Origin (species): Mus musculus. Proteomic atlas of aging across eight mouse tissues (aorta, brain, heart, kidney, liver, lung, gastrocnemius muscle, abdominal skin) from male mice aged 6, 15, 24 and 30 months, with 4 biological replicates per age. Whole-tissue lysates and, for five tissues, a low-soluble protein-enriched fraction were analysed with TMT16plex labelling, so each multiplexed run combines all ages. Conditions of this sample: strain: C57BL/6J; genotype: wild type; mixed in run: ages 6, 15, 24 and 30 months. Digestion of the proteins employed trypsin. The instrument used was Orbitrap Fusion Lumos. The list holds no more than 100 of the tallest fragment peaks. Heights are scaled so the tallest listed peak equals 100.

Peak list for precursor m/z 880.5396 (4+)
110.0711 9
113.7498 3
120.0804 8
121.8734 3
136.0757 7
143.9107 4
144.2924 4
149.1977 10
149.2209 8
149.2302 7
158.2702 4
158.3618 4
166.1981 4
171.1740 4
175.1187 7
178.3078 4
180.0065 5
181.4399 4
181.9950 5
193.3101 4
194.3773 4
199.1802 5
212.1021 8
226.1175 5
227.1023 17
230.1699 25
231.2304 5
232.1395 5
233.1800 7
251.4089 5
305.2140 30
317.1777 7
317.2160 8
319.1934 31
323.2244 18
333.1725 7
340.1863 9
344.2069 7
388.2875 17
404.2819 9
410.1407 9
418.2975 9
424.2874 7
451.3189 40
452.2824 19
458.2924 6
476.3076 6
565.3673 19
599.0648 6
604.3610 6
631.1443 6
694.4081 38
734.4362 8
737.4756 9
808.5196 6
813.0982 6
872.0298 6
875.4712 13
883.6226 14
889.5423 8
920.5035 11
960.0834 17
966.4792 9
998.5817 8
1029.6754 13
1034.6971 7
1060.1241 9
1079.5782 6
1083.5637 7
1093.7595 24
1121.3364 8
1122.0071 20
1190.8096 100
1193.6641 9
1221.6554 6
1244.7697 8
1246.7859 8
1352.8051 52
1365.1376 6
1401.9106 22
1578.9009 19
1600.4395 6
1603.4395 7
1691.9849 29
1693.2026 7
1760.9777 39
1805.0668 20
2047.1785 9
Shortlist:
  [+304.2071]-FLEPEK[+304.2071]PELILEAPNPPLK[+304.2071]K[+304.2071], 99%
Elemental formula: C141[13C]28H276N28[15N]8O42 | Monoisotopic mass: 3518.1270 Da | Share of listed intensity explained: 47% | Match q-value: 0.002 | Source protein: tRNA pseudouridine synthase Pus10 (Pus10, Q9D3U0) | Location: 51-70 | Order not shown by the fragments: P4-E5, P7-E8, L11-E12, P14-N15, P17-L18
Fragment annotation: y1 (451.3189) | y2 (883.6226) | y4 (1093.7595) | y5 (1190.8096) | y7 (1401.9106) | b1 (452.2824) | b2 (565.3673) | b3 (694.4081) | b5 (920.5035) | b6 (1352.8051) | b8 (1578.9009) | b9 (1691.9849) | b10 (1805.0668) | b12 (2047.1785) | a1 (424.2874) | int(PN) (212.1021) | int(EP) (227.1023) | int(LEP) (340.1863) | int(PEK[+304.2071]PEL) (998.5817) | F immonium (120.0804) | whole tag (305.2140)